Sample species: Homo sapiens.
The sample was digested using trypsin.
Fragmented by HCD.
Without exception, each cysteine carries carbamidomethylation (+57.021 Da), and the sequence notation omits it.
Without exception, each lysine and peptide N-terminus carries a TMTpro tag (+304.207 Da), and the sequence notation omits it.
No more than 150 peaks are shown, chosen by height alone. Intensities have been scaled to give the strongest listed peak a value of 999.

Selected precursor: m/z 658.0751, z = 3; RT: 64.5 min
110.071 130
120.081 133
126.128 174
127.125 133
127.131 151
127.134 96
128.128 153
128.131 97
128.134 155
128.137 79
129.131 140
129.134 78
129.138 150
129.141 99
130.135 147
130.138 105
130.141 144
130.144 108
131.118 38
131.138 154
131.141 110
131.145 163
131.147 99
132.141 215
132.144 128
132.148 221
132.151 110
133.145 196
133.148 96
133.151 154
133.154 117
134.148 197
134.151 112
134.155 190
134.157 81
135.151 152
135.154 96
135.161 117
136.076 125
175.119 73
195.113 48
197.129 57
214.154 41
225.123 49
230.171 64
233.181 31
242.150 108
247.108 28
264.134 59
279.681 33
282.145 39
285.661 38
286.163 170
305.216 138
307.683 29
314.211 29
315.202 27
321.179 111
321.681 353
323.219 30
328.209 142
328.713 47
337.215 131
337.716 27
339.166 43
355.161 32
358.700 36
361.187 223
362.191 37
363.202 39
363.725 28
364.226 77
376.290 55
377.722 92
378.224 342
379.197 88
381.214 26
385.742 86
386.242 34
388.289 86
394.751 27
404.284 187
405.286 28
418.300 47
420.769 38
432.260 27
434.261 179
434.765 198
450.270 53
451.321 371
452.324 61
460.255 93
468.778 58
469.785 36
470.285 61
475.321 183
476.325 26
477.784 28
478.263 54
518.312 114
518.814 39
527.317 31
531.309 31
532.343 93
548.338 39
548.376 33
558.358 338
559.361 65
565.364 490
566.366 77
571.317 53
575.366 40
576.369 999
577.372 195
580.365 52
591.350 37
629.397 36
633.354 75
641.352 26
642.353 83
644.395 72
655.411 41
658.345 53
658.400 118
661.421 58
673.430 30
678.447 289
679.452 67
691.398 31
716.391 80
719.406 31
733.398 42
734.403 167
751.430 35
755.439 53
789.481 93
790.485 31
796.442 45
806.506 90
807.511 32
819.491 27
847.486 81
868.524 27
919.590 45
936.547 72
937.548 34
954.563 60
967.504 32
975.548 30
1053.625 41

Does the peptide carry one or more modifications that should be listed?
No, nothing to report.

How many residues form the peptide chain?
13 residues long.

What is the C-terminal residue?
Lysine, K.

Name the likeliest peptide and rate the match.
VATPPPSVLQLNK
Assignment confidence: 0.99

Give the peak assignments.
| m/z | ion |
|---|---|
| 126.128 | reporter ion |
| 127.125 | reporter ion |
| 127.131 | reporter ion |
| 127.134 | reporter ion |
| 128.128 | reporter ion |
| 128.131 | reporter ion |
| 128.134 | reporter ion |
| 128.137 | reporter ion |
| 129.131 | reporter ion |
| 129.134 | reporter ion |
| 129.138 | reporter ion |
| 129.141 | reporter ion |
| 130.135 | reporter ion |
| 130.138 | reporter ion |
| 130.141 | reporter ion |
| 130.144 | reporter ion |
| 131.138 | reporter ion |
| 131.141 | reporter ion |
| 131.145 | reporter ion |
| 131.147 | reporter ion |
| 132.141 | reporter ion |
| 132.144 | reporter ion |
| 132.148 | reporter ion |
| 132.151 | reporter ion |
| 133.145 | reporter ion |
| 133.148 | reporter ion |
| 133.151 | reporter ion |
| 133.154 | reporter ion |
| 134.148 | reporter ion |
| 134.151 | reporter ion |
| 134.155 | reporter ion |
| 134.157 | reporter ion |
| 135.151 | reporter ion |
| 135.154 | reporter ion |
| 135.161 | reporter ion |
| 264.134 | int. PPS-H2O |
| 282.145 | int. PPS |
| 305.216 | cleaved tag |
| 376.290 | a(1) |
| 379.197 | int. PPPS |
| 381.214 | int. PPSV |
| 404.284 | b(1) |
| 405.286 | b(1) isotope |
| 451.321 | y(1) |
| 452.324 | y(1) isotope |
| 475.321 | b(2) |
| 476.325 | b(2) isotope |
| 478.263 | int. PPPSV |
| 548.338 | y(2)-NH3 |
| 548.376 | a(3) |
| 558.358 | b(3)-H2O |
| 559.361 | b(3)-H2O isotope |
| 565.364 | y(2) |
| 566.366 | y(2) isotope |
| 576.369 | b(3) |
| 577.372 | b(3) isotope |
| 591.350 | int. PPPSVL |
| 655.411 | b(4)-H2O |
| 661.421 | y(3)-NH3 |
| 678.447 | y(3) |
| 679.452 | y(3) isotope |
| 789.481 | y(4)-NH3 |
| 790.485 | y(4)-NH3 isotope |
| 806.506 | y(4) |
| 807.511 | y(4) isotope |
| 919.590 | y(5) |
| 936.547 | b(7)-H2O |
| 937.548 | b(7)-H2O isotope |
| 954.563 | b(7) |
| 1053.625 | b(8) |

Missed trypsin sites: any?
Zero.